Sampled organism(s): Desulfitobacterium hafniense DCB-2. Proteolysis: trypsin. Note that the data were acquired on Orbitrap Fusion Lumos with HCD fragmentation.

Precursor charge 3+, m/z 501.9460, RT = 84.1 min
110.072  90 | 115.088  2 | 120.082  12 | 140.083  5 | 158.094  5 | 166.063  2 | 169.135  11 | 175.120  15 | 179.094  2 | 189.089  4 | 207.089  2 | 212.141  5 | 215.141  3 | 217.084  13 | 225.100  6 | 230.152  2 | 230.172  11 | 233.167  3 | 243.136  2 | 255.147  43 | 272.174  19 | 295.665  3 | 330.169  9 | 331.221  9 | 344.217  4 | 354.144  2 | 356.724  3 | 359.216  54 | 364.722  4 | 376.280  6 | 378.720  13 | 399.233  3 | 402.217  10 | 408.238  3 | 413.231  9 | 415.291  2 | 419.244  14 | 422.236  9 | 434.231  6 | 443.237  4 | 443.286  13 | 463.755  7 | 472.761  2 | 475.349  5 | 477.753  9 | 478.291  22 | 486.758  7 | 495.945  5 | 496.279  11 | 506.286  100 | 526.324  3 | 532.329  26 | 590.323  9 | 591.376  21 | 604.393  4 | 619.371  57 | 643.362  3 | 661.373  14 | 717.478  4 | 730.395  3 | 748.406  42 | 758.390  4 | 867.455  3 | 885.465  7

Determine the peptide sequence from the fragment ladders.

At charge 3+, a precursor m/z of 501.9460 gives a neutral mass of 1502.816 Da.

The y ions, taken from the C-terminus, build up from water plus a proton (19.018):
y1 175.120: +156.102 = R
y2 272.174: +97.054 = P
y3 419.244: +147.070 = F
y4 532.329: +113.085 = L/I
y5 661.373: +129.044 = E
y6 748.406: +87.033 = S
y7 885.465: +137.059 = H
What remains between the final y ion and the whole peptide (MH+)? 618.36 = a gap of unknown composition

b series, N-terminal residue first, counted from a proton (1.007):
b1 359.216: +358.209 = E with the terminal +229.16
b2 506.286: +147.070 = F
b3 619.371: +113.085 = L/I

The peptide [+229.1629]-EFIHSEIFPR is the match, with a theoretical mass of 1502.808 Da. The steps do not tell L from I, so the letters chosen there are not shown by the ladders.

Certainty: secure
Matched peaks: 175.120 y1+, 272.174 y2+, 419.244 y3+, 532.329 y4+, 661.373 y5+, 748.406 y6+, 885.465 y7+, 443.237 y7++, 359.216 b1+, 506.286 b2+, 619.371 b3+, 378.720 b4++, 422.236 b5++, 486.758 b6++, 158.094 y1-NH3+, 255.147 y2-NH3+, 402.217 y3-NH3+, 643.362 y5-H2O+, 730.395 y6-H2O+, 867.455 y7-H2O+, 434.231 y7-H2O++, 413.231 b5-H2O++, 477.753 b6-H2O++, 331.221 a1+, 478.291 a2+, 591.376 a3+, 495.945 precursor-H2O+++, 189.089 SE-CO internal, 207.089 HS-H2O internal, 215.141 EI-CO internal, 217.084 SE internal, 225.100 HS internal, 243.136 EI internal, 330.169 SEI internal, 354.144 HSE internal, 110.072 immonium H, 120.082 immonium F, 230.172 whole tag